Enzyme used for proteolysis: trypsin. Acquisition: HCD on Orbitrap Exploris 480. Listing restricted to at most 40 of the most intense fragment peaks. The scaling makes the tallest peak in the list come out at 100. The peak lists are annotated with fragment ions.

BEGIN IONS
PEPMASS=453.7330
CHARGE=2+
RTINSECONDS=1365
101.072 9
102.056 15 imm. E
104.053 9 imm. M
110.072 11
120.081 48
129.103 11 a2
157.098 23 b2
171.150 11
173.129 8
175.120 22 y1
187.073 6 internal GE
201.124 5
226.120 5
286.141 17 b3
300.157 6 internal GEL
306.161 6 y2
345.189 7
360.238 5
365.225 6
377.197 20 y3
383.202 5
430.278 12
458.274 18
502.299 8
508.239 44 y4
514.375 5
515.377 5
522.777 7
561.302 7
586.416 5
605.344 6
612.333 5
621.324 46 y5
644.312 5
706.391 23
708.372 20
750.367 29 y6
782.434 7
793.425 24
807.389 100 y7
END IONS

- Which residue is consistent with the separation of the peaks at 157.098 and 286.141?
  The observed gap, 129.043, agrees with the residue mass of glutamate (E), 129.043.

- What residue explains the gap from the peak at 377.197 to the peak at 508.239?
  The interval measures 131.042 and matches methionine (M), residue mass 131.040.

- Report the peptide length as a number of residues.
  Residue count: 8.

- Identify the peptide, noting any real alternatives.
  1) VGELMAMR	0.99
Further peaks fit a co-eluting peptide: RSTIFPQMIGHTLAVHDGRK (5+), giving b3 345.189, y3 360.238, b4 458.274, b5 605.344, y7 782.434